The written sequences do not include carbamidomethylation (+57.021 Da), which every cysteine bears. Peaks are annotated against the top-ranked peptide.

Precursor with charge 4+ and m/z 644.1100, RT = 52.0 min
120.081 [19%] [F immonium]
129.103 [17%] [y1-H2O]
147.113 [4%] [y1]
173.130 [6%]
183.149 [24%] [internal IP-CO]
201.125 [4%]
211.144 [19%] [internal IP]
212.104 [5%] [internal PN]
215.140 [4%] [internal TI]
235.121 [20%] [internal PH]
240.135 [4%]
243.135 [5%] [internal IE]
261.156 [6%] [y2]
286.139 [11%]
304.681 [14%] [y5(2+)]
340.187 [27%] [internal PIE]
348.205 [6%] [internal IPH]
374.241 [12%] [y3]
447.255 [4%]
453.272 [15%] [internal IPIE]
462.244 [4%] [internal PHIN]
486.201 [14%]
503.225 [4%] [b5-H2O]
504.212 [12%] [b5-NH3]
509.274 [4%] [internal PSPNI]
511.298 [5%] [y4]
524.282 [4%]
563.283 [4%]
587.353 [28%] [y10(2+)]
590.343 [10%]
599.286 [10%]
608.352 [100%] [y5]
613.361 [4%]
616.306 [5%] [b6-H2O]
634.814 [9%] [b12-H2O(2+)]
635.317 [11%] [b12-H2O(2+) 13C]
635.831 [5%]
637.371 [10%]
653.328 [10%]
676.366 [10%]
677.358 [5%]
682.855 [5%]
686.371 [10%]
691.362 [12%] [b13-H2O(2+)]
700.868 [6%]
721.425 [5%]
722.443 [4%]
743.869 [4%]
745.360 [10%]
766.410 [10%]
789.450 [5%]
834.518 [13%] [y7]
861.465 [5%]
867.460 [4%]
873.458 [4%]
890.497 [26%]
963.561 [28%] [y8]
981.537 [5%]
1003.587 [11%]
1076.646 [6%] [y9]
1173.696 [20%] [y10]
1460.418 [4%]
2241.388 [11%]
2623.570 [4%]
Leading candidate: QGSFTIEKPSPNIPIELIPHINK as its M+1 isotope
How sure: 90%
Mods: none | Molecular formula: C118H190N30O34 | Calculated monoisotopic mass: 2571.4061 Da | Matched intensity: 65% | Bond coverage: 9 of 22 | Species: Homo sapiens | Observed mass: 2572.411 Da (M+1 peak)

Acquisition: The specimen is from Homo sapiens. The peptides come from proteins digested with trypsin. Spectra were acquired by HCD fragmentation.